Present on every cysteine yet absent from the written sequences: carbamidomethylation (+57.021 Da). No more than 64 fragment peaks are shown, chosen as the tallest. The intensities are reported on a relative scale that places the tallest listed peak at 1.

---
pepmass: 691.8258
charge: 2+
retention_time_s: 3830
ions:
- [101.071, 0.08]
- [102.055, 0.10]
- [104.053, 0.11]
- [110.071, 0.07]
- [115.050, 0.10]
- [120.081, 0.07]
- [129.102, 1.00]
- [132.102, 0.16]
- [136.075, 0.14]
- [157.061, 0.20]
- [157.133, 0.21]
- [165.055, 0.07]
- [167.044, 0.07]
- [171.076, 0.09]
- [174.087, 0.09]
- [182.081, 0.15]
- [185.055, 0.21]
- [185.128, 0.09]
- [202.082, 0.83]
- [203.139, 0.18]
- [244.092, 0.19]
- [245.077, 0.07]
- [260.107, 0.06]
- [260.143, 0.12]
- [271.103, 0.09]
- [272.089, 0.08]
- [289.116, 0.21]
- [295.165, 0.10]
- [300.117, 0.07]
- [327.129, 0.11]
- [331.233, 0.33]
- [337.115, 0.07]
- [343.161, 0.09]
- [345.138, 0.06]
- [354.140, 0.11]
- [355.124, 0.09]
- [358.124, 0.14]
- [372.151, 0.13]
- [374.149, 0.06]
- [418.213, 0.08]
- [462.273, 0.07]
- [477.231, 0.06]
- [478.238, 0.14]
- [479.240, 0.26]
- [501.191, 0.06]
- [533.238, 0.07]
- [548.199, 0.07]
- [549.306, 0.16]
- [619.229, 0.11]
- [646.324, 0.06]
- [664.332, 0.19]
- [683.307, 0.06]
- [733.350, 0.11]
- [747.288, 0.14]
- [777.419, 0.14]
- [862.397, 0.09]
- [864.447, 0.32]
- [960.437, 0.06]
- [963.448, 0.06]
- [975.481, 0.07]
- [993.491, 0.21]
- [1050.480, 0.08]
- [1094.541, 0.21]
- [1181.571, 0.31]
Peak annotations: 132.10 y1 +L, 203.14 y2 +A, 331.23 y3 +K, 462.27 y4 +M, 549.31 y5 +S, 664.33 y6 +D, 777.42 y7 +L, 864.45 y8 +S, 993.49 y9 +E, 1094.54 y10 +T, 1181.57 y11 +S, 202.08 b2 +SN, 289.12 b3 +S, 185.13 y2-H2O, 646.32 y6-H2O, 975.48 y9-H2O, 185.06 b2-NH3, 271.10 b3-H2O, 272.09 b3-NH3, 372.15 b4-H2O, 501.19 b5-H2O, 174.09 a2, 683.31 parent-NH3^2, 260.14 internal MK, 418.21 internal SMKA, 102.06 immonium E, 104.05 immonium M
Sequence: SNSTESLDSMKAL
P(correct): 99%
Other possibilities: -
Mods: none | Monoisotopic mass: 1381.6395 Da | Explained intensity: 50% | Cleavages seen: 11 of 12 | Protein: Disks large-associated protein 1 (DLGAP1, O14490) | Residues: 587-599 | Protein's organism: Homo sapiens | Neutral mass: 1381.637 Da | Order taken from the database: S1-N2

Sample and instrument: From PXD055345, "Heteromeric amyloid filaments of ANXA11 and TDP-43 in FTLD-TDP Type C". Source organism: Homo sapiens. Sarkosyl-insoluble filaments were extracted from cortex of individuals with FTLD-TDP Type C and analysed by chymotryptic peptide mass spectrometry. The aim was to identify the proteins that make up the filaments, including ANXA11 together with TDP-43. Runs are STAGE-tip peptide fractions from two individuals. The sample: material: prefrontal cortex, sarkosyl-insoluble filament extract; clinical group: FTLD-TDP type C; extract: sarkosyl-insoluble, chymotrypsin digest; fraction: 1. Digest: chymotrypsin. Peptides were fragmented with HCD and the spectra were recorded on Q Exactive Plus.